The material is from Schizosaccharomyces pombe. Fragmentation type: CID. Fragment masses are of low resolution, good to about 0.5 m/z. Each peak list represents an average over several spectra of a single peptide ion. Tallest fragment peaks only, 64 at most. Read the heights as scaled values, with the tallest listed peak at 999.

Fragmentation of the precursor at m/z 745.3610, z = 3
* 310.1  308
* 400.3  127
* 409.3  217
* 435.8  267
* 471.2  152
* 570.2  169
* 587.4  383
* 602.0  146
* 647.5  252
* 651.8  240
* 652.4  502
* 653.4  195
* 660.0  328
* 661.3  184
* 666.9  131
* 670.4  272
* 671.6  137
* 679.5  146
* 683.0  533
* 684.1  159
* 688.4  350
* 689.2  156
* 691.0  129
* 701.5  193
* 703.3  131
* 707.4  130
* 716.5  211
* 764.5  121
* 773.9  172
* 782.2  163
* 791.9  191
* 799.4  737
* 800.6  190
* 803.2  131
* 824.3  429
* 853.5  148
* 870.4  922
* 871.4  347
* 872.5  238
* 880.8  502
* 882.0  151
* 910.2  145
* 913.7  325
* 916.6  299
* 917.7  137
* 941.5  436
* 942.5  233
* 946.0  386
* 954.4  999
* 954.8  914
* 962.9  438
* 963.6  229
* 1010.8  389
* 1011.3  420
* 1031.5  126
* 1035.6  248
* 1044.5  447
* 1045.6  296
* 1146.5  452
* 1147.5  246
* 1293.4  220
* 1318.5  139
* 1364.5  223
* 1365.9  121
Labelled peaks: [(310.1, "y2 +YK"), (409.3, "y3 +V"), (652.4, "y5 +NE"), (799.4, "y6 +M[Oxidation]"), (400.3, "y6++"), (870.4, "y7 +A"), (435.8, "y7++"), (941.5, "y8 +A"), (1318.5, "y11 +DDF"), (660.0, "y11++"), (716.5, "y12++ +I"), (773.9, "y13++ +D"), (824.3, "y14++ +T"), (880.8, "y15++ +L"), (954.4, "y16++ +F"), (1011.3, "y17++ +I"), (587.4, "b5"), (688.4, "b6 +T"), (916.6, "b8 +DI"), (1031.5, "b9 +D"), (1146.5, "b10 +D"), (647.5, "b11++ +F"), (683.0, "b12++ +A"), (791.9, "b14++ +AM[Oxidation]"), (913.7, "b16++ +NE"), (962.9, "b17++ +V"), (1044.5, "b18++ +Y"), (707.4, "y12-H2O++"), (670.4, "b6-H2O"), (1035.6, "b18-H2O++"), (653.4, "y5 M+1"), (671.6, "b6-H2O M+1"), (800.6, "y6 M+1"), (871.4, "y7 M+1"), (917.7, "b8 M+1"), (942.5, "y8 M+1"), (1147.5, "b10 M+1")]
First choice: VNIFLTDIDDFAAM[Oxidation]NEVYK
Assignment confidence: 0.99
Next best: none
Monoisotopic mass: 2233.0613 Da; Explained intensity: 69%; Protein match: Protein mmf2, mitochondrial (mmf2, Q9UR06)